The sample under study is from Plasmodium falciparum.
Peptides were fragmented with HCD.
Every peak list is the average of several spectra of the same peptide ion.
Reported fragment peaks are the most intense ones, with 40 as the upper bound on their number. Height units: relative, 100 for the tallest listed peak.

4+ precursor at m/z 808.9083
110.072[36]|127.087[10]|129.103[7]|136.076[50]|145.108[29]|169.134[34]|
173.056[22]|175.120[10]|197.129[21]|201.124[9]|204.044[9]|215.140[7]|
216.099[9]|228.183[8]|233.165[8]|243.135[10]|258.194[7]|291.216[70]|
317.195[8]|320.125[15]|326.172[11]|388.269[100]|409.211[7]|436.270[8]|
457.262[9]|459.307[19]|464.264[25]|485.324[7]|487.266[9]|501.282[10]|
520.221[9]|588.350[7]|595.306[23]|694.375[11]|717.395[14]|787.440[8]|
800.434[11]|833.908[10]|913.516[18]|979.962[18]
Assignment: [+144.1021]-ATFMVGSYGPRPEEYEFLTPVEEAPK[+144.1021], probability 90%
PTMs: an iTRAQ 4-plex tag on the N-terminus and an iTRAQ 4-plex tag on K26 | Chemical formula: C143[13C]6H222N32[15N]2O44S | Monoisotopic mass: 3231.6042 Da
Peaks accounted for: 136.08 = Imm-Y, 145.11 = tag ion, 169.13 = internal PV-CO, 197.13 = internal PV, 215.14 = internal LT, 291.22 = y_1, 317.20 = b_2, 326.17 = internal PVE, 388.27 = y_2, 436.27 = a_3, 457.26 = y_7(2+), 459.31 = y_3, 464.26 = b_3, 588.35 = y_4, 595.31 = b_4, 694.38 = b_5, 717.40 = y_5, 833.91 = b_14(2+), 913.52 = y_7, 979.96 = b_16(2+)